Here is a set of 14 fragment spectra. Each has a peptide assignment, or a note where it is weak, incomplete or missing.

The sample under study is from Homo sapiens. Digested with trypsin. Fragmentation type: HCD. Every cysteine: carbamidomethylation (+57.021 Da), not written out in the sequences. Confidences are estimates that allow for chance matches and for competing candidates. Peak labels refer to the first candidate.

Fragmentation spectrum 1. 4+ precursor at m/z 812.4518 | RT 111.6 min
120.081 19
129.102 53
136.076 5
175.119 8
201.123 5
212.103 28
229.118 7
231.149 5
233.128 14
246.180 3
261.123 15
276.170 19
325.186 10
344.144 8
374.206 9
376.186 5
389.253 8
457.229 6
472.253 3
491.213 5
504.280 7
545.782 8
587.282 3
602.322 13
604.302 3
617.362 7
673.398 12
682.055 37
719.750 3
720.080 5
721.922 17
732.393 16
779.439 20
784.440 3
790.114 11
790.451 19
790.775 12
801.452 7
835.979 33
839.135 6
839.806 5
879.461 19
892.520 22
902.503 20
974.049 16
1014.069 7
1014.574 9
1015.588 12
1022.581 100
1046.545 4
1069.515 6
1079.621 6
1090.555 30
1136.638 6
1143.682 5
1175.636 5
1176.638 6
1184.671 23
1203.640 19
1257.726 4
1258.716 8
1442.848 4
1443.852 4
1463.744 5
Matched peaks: 175.119 (y1 +R), 673.398 (y6), 801.452 (y7 +Q), 902.503 (y8 +T), 1015.588 (y9 +I), 1143.682 (y10 +K), 1257.726 (y11 +N), 1442.848 (y13 +GK), 721.922 (y13++), 779.439 (y14++ +D), 835.979 (y15++ +L), 892.520 (y16++ +L), 974.049 (y17++ +Y), 1022.581 (y18++ +P), 682.055 (y18+++), 719.750 (y19+++ +L), 1184.671 (y21++ +PN), 790.114 (y21+++), 839.135 (y22+++ +F), 276.170 (b2 +FK), 389.253 (b3 +L), 504.280 (b4 +D), 617.362 (b5 +L), 732.393 (b6 +D), 879.461 (b7 +F), 1090.555 (b9 +PN), 545.782 (b9++), 1203.640 (b10 +L), 602.322 (b10++), 1463.744 (b12 +PY), 1014.069 (y18-NH3++), 1175.636 (a10), 201.123 (internal LD-CO), 212.103 (internal PN), 229.118 (internal LD), 233.128 (internal PY-CO), 261.123 (internal PY), 325.186 (internal PNL), 344.144 (internal DLD), 374.206 (internal LPY), 376.186 (internal LDF), 457.229 (internal LDLD), 472.253 (internal FPNL), 491.213 (internal DLDF), 120.081 (imm F), 136.076 (imm Y), 720.080 (y19+++ isotope), 790.451 (y21+++ isotope), 1014.574 (y18-NH3++ isotope), 1176.638 (a10 isotope), 1443.852 (y13 isotope)
Possible identities:
* FKLDLDFPNLPYLLDGKNKITQSNAILR	confident, 99%
PTMs: none
Monoisotopic mass: 3245.7812 Da

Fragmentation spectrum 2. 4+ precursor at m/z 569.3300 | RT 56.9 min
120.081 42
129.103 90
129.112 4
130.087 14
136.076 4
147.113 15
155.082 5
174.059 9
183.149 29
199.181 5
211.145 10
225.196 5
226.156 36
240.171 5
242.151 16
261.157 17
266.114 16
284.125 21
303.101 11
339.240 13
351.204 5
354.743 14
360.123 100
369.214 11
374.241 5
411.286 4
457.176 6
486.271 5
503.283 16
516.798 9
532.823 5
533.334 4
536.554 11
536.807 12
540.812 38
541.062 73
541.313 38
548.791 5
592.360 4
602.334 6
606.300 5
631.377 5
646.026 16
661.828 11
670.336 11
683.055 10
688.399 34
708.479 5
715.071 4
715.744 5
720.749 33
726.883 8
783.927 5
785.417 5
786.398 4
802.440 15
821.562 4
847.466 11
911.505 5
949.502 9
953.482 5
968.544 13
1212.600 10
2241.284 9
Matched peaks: 147.113 (y1 +K), 261.157 (y2 +N), 374.241 (y3 +L), 503.283 (y4 +E), 631.377 (y5 +K), 688.399 (y6 +G), 802.440 (y7 +N), 949.502 (y8 +F), 548.791 (y9++ +F), 606.300 (y10++ +D), 670.336 (y11++ +Q), 726.883 (y12++ +L), 847.466 (y14++ +KL), 911.505 (y15++ +Q), 720.749 (y18+++ +PKI), 540.812 (y18++++), 211.145 (b2 +IP), 339.240 (b3 +K), 708.479 (b6 +IQK), 354.743 (b6++), 821.562 (b7 +L), 411.286 (b7++), 129.103 (y1-H2O), 130.087 (y1-NH3), 785.417 (y7-NH3), 661.828 (y11-NH3++), 183.149 (a2), 120.081 (imm F), 541.062 (y18++++ isotope), 541.313 (y18++++ 2nd isotope)
Possible identities:
* IPKIQKLLQDFFNGKELNK picked at isotope +1	probable, 85%
* IPKIQKLLQ(+0.98)DFFNGKELNK	unlikely, 5%
PTMs: none
Monoisotopic mass: 2272.2943 Da

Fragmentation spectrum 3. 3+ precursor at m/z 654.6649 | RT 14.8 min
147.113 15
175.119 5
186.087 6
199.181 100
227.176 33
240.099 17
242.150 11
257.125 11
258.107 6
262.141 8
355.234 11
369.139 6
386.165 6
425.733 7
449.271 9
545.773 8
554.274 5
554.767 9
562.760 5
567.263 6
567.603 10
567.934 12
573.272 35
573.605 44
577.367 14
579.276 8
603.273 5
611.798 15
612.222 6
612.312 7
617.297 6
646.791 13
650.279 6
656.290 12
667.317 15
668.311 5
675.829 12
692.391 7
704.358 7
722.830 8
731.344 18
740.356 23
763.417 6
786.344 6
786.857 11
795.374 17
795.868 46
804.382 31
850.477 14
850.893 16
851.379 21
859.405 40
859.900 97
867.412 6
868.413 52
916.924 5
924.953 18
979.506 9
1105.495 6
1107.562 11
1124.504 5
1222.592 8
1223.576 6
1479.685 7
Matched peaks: 147.113 (y1 +K), 449.271 (y4 +SSK), 577.367 (y5 +K), 692.391 (y6 +D), 425.733 (y8++ +SA), 979.506 (y9 +E), 1107.562 (y10 +Q), 1222.592 (y11 +D), 611.798 (y11++), 675.829 (y12++ +Q), 1479.685 (y13 +E), 740.356 (y13++), 804.382 (y14++ +Q), 868.413 (y15++ +Q), 579.276 (y15+++), 924.953 (y16++ +I), 227.176 (b2 +II), 355.234 (b3 +Q), 545.773 (y10-NH3++), 667.317 (y12-NH3++), 731.344 (y13-H2O++), 795.374 (y14-H2O++), 795.868 (y14-NH3++), 859.405 (y15-H2O++), 859.900 (y15-NH3++), 199.181 (a2), 240.099 (internal QE-H2O), 242.150 (internal IQ), 257.125 (internal QQ), 258.107 (internal QE), 386.165 (internal QQE)
Possible identities:
* IIQQEQDQESADKSSKK	confident, 99%
PTMs: none
Monoisotopic mass: 1960.9702 Da

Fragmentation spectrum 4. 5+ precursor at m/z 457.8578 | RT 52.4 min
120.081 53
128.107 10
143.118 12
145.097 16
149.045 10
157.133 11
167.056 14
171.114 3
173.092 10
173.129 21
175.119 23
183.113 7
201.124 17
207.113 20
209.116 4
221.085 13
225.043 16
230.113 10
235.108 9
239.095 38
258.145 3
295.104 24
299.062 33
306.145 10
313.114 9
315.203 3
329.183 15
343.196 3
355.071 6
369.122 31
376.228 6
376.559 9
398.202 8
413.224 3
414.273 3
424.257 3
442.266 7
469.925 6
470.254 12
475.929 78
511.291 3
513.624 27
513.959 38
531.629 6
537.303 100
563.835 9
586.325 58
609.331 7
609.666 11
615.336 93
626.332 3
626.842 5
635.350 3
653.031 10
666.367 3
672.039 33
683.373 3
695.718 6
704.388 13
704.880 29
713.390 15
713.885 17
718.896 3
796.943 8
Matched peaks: 175.119 (y1 +R), 563.835 (y8++), 376.228 (y8+++), 713.390 (y11++ +PSD), 475.929 (y11+++), 513.624 (y12+++ +I), 537.303 (y13+++ +A), 586.325 (y14+++ +F), 615.336 (y15+++ +S), 653.031 (y16+++ +I), 672.039 (y17+++ +G), 695.718 (y18+++ +A), 201.124 (b2 +VT), 329.183 (b4 +AG), 442.266 (b5 +I), 704.388 (b19+++), 704.880 (y11-NH3++), 796.943 (y13-NH3++), 183.113 (b2-H2O), 424.257 (b5-H2O), 511.291 (b6-H2O), 173.129 (a2), 414.273 (a5), 143.118 (internal GI-CO), 145.097 (internal TA-CO), 171.114 (internal GI), 173.092 (internal TA), 207.113 (internal SF-CO), 230.113 (internal TAG), 235.108 (internal SF), 258.145 (internal GIS), 306.145 (internal SFA), 343.196 (internal TAGI), 120.081 (imm F), 513.959 (y12+++ isotope), 713.885 (y11++ isotope)
Possible identities:
* VTAGISFAIPSDRLREFLHR	confident, 99%
PTMs: none
Monoisotopic mass: 2284.2440 Da

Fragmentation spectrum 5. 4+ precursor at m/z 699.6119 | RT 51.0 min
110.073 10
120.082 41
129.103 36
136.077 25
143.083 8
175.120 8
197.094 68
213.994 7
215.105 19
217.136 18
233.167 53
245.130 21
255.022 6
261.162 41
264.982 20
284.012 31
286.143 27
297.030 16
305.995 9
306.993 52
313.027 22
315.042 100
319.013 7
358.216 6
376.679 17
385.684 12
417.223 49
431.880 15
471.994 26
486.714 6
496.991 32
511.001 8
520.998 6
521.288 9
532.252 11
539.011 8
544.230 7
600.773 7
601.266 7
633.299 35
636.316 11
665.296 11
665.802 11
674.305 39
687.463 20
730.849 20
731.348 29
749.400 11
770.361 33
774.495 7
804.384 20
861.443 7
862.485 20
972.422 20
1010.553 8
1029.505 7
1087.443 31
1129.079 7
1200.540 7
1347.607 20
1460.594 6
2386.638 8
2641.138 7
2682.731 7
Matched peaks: 175.120 (y1 +R), 417.223 (y3 +NQ), 532.252 (y4 +D), 633.299 (y5 +T), 770.361 (y6 +H), 385.684 (y6++), 972.422 (y8 +SD), 486.714 (y8++), 1087.443 (y9 +D), 544.230 (y9++), 1200.540 (y10 +I), 600.773 (y10++), 1347.607 (y11 +F), 674.305 (y11++), 730.849 (y12++ +I), 804.384 (y13++ +F), 215.105 (b2 +(+42.01)-TA), 286.143 (b3 +A), 376.679 (y6-H2O++), 665.296 (y11-H2O++), 197.094 (b2-H2O), 143.083 (internal AA), 233.167 (internal LF-CO), 261.162 (internal LF), 110.073 (imm H), 120.082 (imm F), 665.802 (y11-H2O++ isotope), 731.348 (y12++ isotope)
Possible identities:
* (+42.01)-TAAESFKGKILFIFIDSDHTDNQR	confident, 99%
PTMs: acetylation on the N-terminus
Monoisotopic mass: 2794.3926 Da

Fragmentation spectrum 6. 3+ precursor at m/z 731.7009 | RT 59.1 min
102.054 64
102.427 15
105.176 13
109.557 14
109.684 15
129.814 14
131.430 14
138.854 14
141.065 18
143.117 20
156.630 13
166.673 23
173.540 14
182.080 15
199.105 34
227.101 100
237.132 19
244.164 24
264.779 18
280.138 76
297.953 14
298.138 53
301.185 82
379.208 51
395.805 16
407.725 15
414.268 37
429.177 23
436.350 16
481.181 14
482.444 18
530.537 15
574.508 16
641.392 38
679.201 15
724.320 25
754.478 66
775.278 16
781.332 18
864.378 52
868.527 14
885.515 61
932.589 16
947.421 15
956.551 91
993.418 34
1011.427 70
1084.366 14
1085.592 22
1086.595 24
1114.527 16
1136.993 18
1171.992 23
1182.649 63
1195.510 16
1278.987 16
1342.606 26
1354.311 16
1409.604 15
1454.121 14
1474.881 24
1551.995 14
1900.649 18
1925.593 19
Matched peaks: 244.164 (y2 +PK), 301.185 (y3 +G), 414.268 (y4 +L), 641.392 (y6 +QV), 754.478 (y7 +L), 885.515 (y8 +M), 956.551 (y9 +A), 1085.592 (y10 +E), 1182.649 (y11 +P), 280.138 (b2 +(+43.01)-VH), 379.208 (b3 +V), 724.320 (b6 +SEE), 1011.427 (b9 +GTE), 864.378 (b8-H2O), 993.418 (b9-H2O), 199.105 (internal EP-CO), 227.101 (internal EP), 237.132 (internal HV), 298.138 (internal PEA), 429.177 (internal PEAM), 102.054 (imm E), 1086.595 (y10 isotope)
Possible identities:
* (+43.01)-VHVSEEGTEPEAMLQVLGPK	confident, 99%
PTMs: carbamylation on the N-terminus
Monoisotopic mass: 2192.0783 Da

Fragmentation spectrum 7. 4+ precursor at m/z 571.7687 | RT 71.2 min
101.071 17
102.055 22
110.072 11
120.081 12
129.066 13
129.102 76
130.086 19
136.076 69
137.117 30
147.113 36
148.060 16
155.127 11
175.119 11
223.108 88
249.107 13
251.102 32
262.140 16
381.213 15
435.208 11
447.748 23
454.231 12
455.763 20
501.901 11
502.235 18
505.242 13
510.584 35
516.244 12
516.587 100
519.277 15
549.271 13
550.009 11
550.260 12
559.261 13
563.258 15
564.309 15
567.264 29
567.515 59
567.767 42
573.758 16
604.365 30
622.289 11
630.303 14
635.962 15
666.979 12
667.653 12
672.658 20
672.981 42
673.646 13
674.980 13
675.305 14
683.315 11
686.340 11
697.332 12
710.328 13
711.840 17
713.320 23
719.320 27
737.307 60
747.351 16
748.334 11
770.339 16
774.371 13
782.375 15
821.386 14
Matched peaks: 147.113 (y1 +K), 262.140 (y2 +D), 519.277 (y4 +KE), 381.213 (y6++ +NK), 774.371 (y12++), 516.587 (y12+++), 635.962 (y15+++ +KN(+0.98)D), 550.009 (y17++++ +YQ), 251.102 (b2 +SY), 622.289 (b5 +QKN(+0.98)), 737.307 (b6 +D), 674.980 (b16+++), 713.320 (b17+++ +D), 129.102 (y1-H2O), 130.086 (y1-NH3), 223.108 (a2), 567.264 (precursor-H2O++++), 567.515 (precursor-NH3++++), 101.071 (imm Q), 102.055 (imm E), 136.076 (imm Y), 550.260 (y17++++ isotope), 567.767 (precursor-NH3++++ isotope)
Possible identities:
* SYQKN(+0.98)DWRDAEENKKEDK	likely, 65%
* SYQ(+0.98)KNDWRDAEENKKEDK	unlikely, 25%
Localization is not certain.

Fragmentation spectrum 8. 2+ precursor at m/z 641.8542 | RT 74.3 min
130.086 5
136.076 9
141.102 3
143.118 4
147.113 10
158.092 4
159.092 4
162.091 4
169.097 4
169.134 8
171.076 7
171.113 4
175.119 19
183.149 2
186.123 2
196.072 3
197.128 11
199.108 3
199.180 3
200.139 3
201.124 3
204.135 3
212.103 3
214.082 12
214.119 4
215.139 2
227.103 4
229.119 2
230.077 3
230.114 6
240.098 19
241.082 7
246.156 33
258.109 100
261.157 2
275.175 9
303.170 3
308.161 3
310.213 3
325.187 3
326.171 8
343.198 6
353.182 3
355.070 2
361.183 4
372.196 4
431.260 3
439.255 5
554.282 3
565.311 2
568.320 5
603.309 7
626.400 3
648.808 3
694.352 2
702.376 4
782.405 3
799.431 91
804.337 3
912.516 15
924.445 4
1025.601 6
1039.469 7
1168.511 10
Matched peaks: 175.119 (y1 +R), 246.156 (y2 +A), 361.183 (y3 +D), 603.309 (y5 +IE), 702.376 (y6 +V), 799.431 (y7 +P), 912.516 (y8 +I), 1025.601 (y9 +I), 258.109 (b2 +(+42.01)-TN), 158.092 (y1-NH3), 782.405 (y7-NH3), 240.098 (b2-H2O), 241.082 (b2-NH3), 353.182 (b3-H2O), 230.114 (a2), 343.198 (a3), 169.134 (internal PV-CO), 197.128 (internal PV), 310.213 (internal IPV), 439.255 (internal PVIE), 554.282 (internal PVIED)
Possible identities:
* (+42.01)-TNIIPVIEDAR	probable, 90%
* (+42.01)-TNIIPVLEDAR	unlikely, 10%
These differ only by I and L, which have the same mass.
PTMs: acetylation on the N-terminus
Monoisotopic mass: 1281.6929 Da

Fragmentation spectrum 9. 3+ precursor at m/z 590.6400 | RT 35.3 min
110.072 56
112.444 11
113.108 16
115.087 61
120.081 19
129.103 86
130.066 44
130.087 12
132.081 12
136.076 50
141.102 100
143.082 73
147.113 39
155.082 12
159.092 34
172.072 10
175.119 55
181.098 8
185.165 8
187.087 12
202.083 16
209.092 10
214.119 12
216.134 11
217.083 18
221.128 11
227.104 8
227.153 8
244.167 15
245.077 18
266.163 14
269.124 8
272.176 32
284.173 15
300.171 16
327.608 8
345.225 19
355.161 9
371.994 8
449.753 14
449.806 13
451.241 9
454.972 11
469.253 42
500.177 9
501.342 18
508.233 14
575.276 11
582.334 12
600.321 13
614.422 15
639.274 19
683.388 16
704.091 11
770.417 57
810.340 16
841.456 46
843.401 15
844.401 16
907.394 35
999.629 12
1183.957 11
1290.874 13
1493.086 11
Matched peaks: 147.113 (y1 +K), 284.173 (y2 +H), 469.253 (y4 +GQ), 582.334 (y5 +L), 683.388 (y6 +T), 770.417 (y7 +S), 841.456 (y8 +A), 300.171 (b2 +IW), 129.103 (y1-H2O), 130.087 (y1-NH3), 266.163 (y2-H2O), 451.241 (y4-H2O), 272.176 (a2), 110.072 (imm H), 159.092 (imm W)
Possible identities:
* IWTENGNLASTLGQHK picked at isotope +1	probable, 85%
PTMs: none
Monoisotopic mass: 1767.8904 Da

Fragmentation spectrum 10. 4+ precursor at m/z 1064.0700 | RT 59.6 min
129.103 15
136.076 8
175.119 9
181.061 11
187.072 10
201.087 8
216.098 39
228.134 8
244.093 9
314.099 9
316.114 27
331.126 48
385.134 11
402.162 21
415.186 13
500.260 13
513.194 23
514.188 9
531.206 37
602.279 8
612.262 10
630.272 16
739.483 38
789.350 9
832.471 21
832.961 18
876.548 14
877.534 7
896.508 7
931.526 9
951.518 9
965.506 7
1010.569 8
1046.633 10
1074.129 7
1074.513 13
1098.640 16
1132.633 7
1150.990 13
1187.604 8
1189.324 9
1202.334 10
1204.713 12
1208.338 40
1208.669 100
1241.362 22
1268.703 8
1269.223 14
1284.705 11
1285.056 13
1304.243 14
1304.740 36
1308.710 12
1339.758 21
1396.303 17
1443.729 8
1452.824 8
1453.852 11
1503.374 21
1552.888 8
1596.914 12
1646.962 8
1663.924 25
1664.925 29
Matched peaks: 175.119 (y1 +R), 739.483 (y6), 876.548 (y7 +H), 1046.633 (y9 +GL), 1304.740 (y11 +EE), 1663.924 (y14 +PYV), 832.471 (y14++), 896.508 (y15++ +K), 1074.129 (y18++ +KQV), 1268.703 (y21++ +EFL), 1304.243 (y22++ +A), 1339.758 (y23++ +A), 1396.303 (y24++ +L), 1452.824 (y25++ +L), 1503.374 (y26++ +T), 1552.888 (y27++ +V), 1646.962 (y29++ +TS), 1150.990 (y31+++ +GT), 1189.324 (y32+++ +D), 1208.338 (y33+++ +G), 1241.362 (y34+++ +V), 216.098 (b2 +SQ), 331.126 (b3 +D), 402.162 (b4 +A), 531.206 (b5 +E), 630.272 (b6 +V), 314.099 (b3-NH3), 385.134 (b4-NH3), 513.194 (b5-H2O), 612.262 (b6-H2O), 602.279 (a6), 187.072 (internal DA), 201.087 (internal AE), 228.134 (internal QV), 244.093 (internal QD), 316.114 (internal DAE), 415.186 (internal DAEV), 136.076 (imm Y), 1208.669 (y33+++ isotope), 1664.925 (y14 isotope)
Possible identities:
* SQDAEVGDGTTSVTLLAAEFLKQVKPYVEEGLHPQIIIR picked at isotope +1	probable, 90%
PTMs: none
Monoisotopic mass: 4251.2427 Da

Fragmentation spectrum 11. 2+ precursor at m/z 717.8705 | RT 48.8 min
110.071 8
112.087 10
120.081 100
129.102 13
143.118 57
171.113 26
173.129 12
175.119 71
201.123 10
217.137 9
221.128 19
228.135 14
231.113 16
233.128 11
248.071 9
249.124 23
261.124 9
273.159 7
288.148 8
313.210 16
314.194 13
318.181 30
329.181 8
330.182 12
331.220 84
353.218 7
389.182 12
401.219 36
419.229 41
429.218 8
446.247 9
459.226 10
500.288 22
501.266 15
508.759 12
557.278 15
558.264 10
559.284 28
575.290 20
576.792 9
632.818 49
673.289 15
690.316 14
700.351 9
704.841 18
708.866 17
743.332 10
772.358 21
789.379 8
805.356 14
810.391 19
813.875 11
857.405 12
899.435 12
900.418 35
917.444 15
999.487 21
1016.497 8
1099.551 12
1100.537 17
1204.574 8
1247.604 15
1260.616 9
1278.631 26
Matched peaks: 175.119 (y1 +R), 331.220 (y2 +R), 446.247 (y3 +N(+0.98)), 575.290 (y4 +E), 690.316 (y5 +D), 789.379 (y6 +V), 917.444 (y7 +Q), 459.226 (y7++), 508.759 (y8++ +V), 559.284 (y9++ +T), 632.818 (y10++ +F), 171.113 (b2 +GI), 318.181 (b3 +F), 419.229 (b4 +T), 1260.616 (b11), 313.210 (y2-H2O), 314.194 (y2-NH3), 429.218 (y3-NH3), 557.278 (y4-H2O), 558.264 (y4-NH3), 673.289 (y5-NH3), 772.358 (y6-NH3), 899.435 (y7-H2O), 900.418 (y7-NH3), 999.487 (y8-NH3), 1099.551 (y9-H2O), 1100.537 (y9-NH3), 1247.604 (y10-NH3), 401.219 (b4-H2O), 500.288 (b5-H2O), 143.118 (a2), 708.866 (precursor-H2O++), 173.129 (internal TV-CO), 201.123 (internal TV), 221.128 (internal FT-CO), 228.135 (internal VQ), 231.113 (internal FT-H2O), 249.124 (internal FT), 329.181 (internal TVQ), 112.087 (imm R-NH3), 120.081 (imm F)
Possible identities:
* GIFTVQVDEN(+0.98)RR	confident, 99%
PTMs: deamidation on N10
Monoisotopic mass: 1433.7263 Da

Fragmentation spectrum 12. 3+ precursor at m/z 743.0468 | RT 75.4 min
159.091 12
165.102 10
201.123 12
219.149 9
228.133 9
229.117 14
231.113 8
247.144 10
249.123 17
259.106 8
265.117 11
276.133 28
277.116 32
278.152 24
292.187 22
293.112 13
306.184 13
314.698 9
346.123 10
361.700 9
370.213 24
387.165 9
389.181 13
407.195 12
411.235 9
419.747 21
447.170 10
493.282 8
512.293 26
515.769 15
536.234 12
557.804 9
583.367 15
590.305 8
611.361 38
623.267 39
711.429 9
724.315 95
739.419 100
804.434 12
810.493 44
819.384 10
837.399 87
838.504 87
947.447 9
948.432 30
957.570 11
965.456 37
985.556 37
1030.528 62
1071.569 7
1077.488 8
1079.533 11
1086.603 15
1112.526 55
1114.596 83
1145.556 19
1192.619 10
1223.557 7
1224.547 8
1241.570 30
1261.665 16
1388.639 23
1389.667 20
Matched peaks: 278.152 (y2 +MK), 407.195 (y3 +E), 536.234 (y4 +E), 623.267 (y5 +S), 724.315 (y6 +T), 837.399 (y7 +L), 965.456 (y8 +Q), 1112.526 (y9 +F), 1241.570 (y10 +E), 1388.639 (y11 +F), 512.293 (b4), 611.361 (b5 +V), 306.184 (b5++), 739.419 (b6 +Q), 370.213 (b6++), 419.747 (b7++ +V), 985.556 (b8 +F), 493.282 (b8++), 1114.596 (b9 +E), 557.804 (b9++), 1261.665 (b10 +F), 389.181 (y3-H2O), 819.384 (y7-H2O), 947.447 (y8-H2O), 948.432 (y8-NH3), 1223.557 (y10-H2O), 1224.547 (y10-NH3), 361.700 (b6-NH3++), 411.235 (b7-NH3++), 583.367 (a5), 711.429 (a6), 1086.603 (a9), 219.149 (internal VF-CO), 228.133 (internal VQ), 247.144 (internal VF), 249.123 (internal FE-CO), 259.106 (internal FE-H2O), 276.133 (internal FQ), 277.116 (internal FE), 346.123 (internal SEE), 447.170 (internal TSEE)
Possible identities:
* IRQNVQVFEFQLTSEEMK picked at isotope +1	probable, 90%
PTMs: none
Monoisotopic mass: 2225.1151 Da

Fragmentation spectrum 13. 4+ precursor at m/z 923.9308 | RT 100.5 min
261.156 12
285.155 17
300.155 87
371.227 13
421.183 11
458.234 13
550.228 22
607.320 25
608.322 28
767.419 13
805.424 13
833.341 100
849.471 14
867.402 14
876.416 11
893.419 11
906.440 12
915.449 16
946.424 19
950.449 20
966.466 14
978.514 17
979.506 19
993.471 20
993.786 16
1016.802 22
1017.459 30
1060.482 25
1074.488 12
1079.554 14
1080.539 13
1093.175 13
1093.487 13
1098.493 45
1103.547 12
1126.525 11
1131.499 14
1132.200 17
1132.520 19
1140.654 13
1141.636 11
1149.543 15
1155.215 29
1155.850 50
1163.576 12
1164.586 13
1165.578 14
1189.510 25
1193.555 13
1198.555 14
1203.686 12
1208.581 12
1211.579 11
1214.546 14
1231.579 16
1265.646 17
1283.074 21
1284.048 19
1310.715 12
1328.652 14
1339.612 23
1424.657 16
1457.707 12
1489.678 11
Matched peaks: 261.156 (y2 +NK), 421.183 (y3 +C), 550.228 (y4 +E), 833.341 (y7 +PAD), 946.424 (y8 +L), 1074.488 (y9 +Q), 1189.510 (y10 +D), 1214.546 (y20++), 1283.074 (y21++ +H), 1339.612 (y22++ +I), 893.419 (y22+++), 1424.657 (y24++ +GI), 1016.802 (y26+++ +AE), 1060.482 (y27+++ +M), 1098.493 (y28+++ +N), 1131.499 (y29+++ +V), 1155.215 (y30+++ +A), 300.155 (b3 +VEA), 285.155 (internal AVN)
Possible identities:
* VEAVNMAEGIIHDTETKMEEFKDQLPADECNK picked at isotope +1	probable, 90%
PTMs: only the fixed ones
Monoisotopic mass: 3690.6852 Da

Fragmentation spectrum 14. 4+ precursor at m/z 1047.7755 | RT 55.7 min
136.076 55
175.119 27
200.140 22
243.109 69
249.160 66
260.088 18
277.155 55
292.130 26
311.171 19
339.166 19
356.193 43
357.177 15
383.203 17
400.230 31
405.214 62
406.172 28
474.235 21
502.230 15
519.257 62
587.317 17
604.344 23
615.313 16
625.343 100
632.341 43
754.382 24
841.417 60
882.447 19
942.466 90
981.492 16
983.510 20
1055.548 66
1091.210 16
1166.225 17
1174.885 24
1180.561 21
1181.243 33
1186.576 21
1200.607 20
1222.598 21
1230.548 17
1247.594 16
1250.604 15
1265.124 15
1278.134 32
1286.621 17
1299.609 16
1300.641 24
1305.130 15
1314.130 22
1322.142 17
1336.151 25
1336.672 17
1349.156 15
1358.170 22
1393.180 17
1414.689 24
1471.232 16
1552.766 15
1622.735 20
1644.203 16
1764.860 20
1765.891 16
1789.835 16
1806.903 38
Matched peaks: 175.119 (y1 +R), 400.230 (y3 +PQ), 625.343 (y5 +PQ), 754.382 (y6 +E), 841.417 (y7 +S), 942.466 (y8 +T), 1055.548 (y9 +L), 1806.903 (y17), 1414.689 (y27++), 1471.232 (y28++ +L), 277.155 (b2 +IY), 405.214 (b3 +Q), 519.257 (b4 +N), 632.341 (b5 +I), 1247.594 (b11), 383.203 (y3-NH3), 1278.134 (y24-NH3++), 1349.156 (y26-NH3++), 502.230 (b4-NH3), 615.313 (b5-NH3), 1230.548 (b11-NH3), 249.160 (a2), 604.344 (a5), 243.109 (internal QN), 260.088 (internal DGS), 292.130 (internal YQ), 356.193 (internal QNI), 357.177 (internal IQD), 406.172 (internal YQN), 136.076 (imm Y)
Possible identities:
* IYQNIQDGSLDLNAAESGVQHKPSAPQ(+0.98)GGRLTSEPQPQR	possible, 40%
* IYQNIQDGSLDLNAAESGVQHKPSAPQGGR(+0.98)LTSEPQPQR	unlikely, 35%
* IYQNIQDGSLDLN(+0.98)AAESGVQHKPSAPQGGRLTSEPQPQR	unlikely, 10%
* IYQNIQDGSLDLNAAESGVQ(+0.98)HKPSAPQGGRLTSEPQPQR	unlikely, 5%
Localization is not certain.